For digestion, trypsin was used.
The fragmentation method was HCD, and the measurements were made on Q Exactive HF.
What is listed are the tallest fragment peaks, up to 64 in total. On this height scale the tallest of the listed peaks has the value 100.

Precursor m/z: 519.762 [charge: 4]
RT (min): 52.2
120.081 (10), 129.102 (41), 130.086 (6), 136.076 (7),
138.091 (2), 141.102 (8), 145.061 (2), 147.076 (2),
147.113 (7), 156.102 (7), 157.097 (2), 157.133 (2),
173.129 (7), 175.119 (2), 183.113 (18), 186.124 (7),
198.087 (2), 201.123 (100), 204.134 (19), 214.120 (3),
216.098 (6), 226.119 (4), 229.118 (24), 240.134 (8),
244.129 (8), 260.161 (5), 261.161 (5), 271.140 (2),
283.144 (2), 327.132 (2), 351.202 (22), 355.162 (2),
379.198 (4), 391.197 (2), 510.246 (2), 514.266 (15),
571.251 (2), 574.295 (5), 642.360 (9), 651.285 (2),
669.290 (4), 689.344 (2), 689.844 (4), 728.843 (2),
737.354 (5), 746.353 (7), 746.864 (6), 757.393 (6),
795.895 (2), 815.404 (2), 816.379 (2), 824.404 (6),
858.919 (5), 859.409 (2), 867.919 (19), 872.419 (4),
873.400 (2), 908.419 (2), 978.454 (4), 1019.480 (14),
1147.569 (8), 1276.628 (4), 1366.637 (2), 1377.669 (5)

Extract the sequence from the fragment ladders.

With m/z 519.762 and charge 4+, the precursor has a neutral mass of 2075.019 Da.

y ladder, starting at 19.018 for water plus a proton, read from the C-terminus:
y1 147.113: +128.095 = K
y2 204.134: +57.021 = G
y3 351.202: +147.068 = F
y4 514.266: +163.064 = Y
y5 642.360: +128.094 = K
y6 757.393: +115.033 = D
y7 872.419: +115.026 = D
y8 1019.480: +147.061 = F
y9 1147.569: +128.089 = K
y10 1276.628: +129.059 = E
y11 1377.669: +101.041 = T
End of the y ladder to MH+: 698.36 = a stretch of undetermined residues

Partial sequence: [gap 698.36]TEKFDDKYFGK.

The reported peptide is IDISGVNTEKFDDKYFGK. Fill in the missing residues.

698.36 = IDISGVN (calculated 698.360)
Peptide mass: 2075.021 Da (calculated).

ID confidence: confident
Annotation: [(120.081, "imm(F)"), (129.102, "y1-H2O"), (130.086, "y1-NH3"), (136.076, "imm(Y)"), (145.061, "int(SG)"), (147.113, "y1"), (157.097, "int(GV)"), (186.124, "y2-H2O"), (198.087, "int(NT-H2O)"), (201.123, "a2"), (204.134, "y2"), (214.120, "int(VN)"), (216.098, "int(NT)"), (229.118, "b2"), (244.129, "int(DK)"), (271.140, "int(GVN)"), (351.202, "y3"), (379.198, "y6++"), (391.197, "int(KFD)"), (510.246, "y8++"), (514.266, "y4"), (574.295, "y9++"), (642.360, "y5"), (689.344, "y11++"), (737.354, "y12-H2O++"), (746.353, "y12++"), (757.393, "y6"), (795.895, "y13++"), (815.404, "y14-H2O++"), (824.404, "y14++"), (858.919, "y15-H2O++"), (859.409, "y15-NH3++"), (867.919, "y15++"), (872.419, "y7"), (1019.480, "y8"), (1147.569, "y9"), (1276.628, "y10"), (1377.669, "y11")]